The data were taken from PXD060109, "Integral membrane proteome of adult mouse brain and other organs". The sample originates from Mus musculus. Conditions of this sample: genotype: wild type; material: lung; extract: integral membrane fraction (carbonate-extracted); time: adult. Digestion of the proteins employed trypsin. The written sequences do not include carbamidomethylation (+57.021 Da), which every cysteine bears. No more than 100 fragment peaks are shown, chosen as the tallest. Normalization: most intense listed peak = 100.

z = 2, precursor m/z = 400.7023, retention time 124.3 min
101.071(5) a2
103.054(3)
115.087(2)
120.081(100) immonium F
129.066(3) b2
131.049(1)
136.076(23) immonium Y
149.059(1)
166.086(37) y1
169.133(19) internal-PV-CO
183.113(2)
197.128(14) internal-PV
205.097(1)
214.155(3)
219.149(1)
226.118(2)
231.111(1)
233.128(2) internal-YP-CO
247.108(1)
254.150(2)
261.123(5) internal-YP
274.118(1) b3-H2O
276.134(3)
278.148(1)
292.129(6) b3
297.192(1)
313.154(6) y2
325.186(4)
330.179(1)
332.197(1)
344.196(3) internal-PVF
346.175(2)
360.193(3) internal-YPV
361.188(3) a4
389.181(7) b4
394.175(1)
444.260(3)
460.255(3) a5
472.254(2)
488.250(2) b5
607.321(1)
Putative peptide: GAYPVFF 95%
Precursor error: -0.5 ppm; Bonds covered: 5 of 6; Taxon: Mus musculus; Observed mass: 799.390 Da; Order not shown by the fragments: G1-A2